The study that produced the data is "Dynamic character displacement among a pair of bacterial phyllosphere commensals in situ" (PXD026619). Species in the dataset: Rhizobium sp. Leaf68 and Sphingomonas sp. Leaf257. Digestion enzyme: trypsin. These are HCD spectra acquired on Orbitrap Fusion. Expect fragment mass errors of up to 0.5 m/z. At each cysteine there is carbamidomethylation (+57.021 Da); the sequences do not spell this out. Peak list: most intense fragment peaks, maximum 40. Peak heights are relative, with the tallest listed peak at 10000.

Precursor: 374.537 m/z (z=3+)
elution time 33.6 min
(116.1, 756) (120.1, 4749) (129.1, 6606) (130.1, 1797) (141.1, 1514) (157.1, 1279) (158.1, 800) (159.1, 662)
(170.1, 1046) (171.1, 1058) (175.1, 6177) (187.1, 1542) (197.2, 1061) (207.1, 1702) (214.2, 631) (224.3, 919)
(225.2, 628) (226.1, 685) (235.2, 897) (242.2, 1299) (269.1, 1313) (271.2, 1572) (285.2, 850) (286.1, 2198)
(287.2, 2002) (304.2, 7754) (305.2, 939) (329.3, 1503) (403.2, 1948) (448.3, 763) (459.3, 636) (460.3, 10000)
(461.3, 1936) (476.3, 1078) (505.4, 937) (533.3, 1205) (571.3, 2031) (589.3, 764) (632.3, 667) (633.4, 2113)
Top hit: KISFGEGVER - almost certain
Molecular formula: C49H80N14O16
Bonds covered: 8 of 9
Measured neutral mass: 1120.589 Da
Residues the ladder does not order: K1-I2
Matched peaks:
(116.1, 756) [?] (120.1, 4749) [immonium F] (129.1, 6606) [?] (130.1, 1797) [?] (141.1, 1514) [?] (157.1, 1279) [?] (158.1, 800) [?] (159.1, 662) [?]
(170.1, 1046) [?] (171.1, 1058) [?] (175.1, 6177) [y1] (187.1, 1542) [?] (197.2, 1061) [?] (207.1, 1702) [?] (214.2, 631) [a2] (224.3, 919) [b2-18]
(225.2, 628) [?] (226.1, 685) [?] (235.2, 897) [?] (242.2, 1299) [b2] (269.1, 1313) [?] (271.2, 1572) [?] (285.2, 850) [?] (286.1, 2198) [y2-18 or y5-18^2]
(287.2, 2002) [?] (304.2, 7754) [y2] (305.2, 939) [?] (329.3, 1503) [b3] (403.2, 1948) [y3] (448.3, 763) [a4] (459.3, 636) [b4-17] (460.3, 10000) [y4]
(461.3, 1936) [y4 iso1] (476.3, 1078) [b4] (505.4, 937) [?] (533.3, 1205) [b5] (571.3, 2031) [y5-18] (589.3, 764) [y5] (632.3, 667) [?] (633.4, 2113) [?]